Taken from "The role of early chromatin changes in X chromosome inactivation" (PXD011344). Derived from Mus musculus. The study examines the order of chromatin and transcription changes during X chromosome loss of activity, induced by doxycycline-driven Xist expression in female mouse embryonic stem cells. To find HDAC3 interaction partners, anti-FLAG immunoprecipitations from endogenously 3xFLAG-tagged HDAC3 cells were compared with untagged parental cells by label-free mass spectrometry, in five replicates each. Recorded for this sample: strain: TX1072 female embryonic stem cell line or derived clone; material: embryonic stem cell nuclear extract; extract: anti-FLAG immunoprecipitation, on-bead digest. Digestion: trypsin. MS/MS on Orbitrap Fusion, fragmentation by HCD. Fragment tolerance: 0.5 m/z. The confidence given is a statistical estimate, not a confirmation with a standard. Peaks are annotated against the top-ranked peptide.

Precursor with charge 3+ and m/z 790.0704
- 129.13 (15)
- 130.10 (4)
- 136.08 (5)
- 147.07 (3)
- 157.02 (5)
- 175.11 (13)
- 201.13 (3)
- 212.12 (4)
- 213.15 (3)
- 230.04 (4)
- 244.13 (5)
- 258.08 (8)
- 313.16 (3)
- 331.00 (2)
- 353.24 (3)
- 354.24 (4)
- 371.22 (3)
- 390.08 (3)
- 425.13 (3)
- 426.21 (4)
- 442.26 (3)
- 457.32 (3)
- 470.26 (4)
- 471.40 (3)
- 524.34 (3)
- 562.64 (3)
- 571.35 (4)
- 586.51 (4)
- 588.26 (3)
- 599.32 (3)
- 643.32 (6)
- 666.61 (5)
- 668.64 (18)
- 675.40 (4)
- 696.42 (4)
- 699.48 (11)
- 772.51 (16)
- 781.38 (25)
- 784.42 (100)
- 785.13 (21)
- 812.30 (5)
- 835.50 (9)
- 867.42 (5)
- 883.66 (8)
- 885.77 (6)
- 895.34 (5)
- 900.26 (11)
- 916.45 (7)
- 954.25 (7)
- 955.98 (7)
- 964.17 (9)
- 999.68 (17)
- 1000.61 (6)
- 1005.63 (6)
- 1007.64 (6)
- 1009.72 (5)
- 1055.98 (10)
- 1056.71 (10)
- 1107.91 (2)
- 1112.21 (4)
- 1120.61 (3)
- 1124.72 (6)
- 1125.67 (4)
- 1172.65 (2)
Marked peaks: y1+ at 175.11; y14++ at 835.50; y15++ at 900.26; y16++ at 964.17; y17++ at 999.68; y18++ at 1055.98; y19++ at 1120.61; b2+ at 258.08; b3+ at 371.22; b6+ at 699.48; b3-H2O+ at 353.24; b3-NH3+ at 354.24; b8-H2O+ at 867.42; precursor-H2O+++ at 784.42
Assignment: QELAQEEGINQALREEAQRR
Confidence in the match: 99%
Mods: none; Chemical formula: C96H162N34O36; Mass error: +0.1 ppm; Share of listed intensity explained: 42%; Protein match: Centrosomal protein of 85 kDa (Cep85, Q8BMK0); Protein positions: 601-620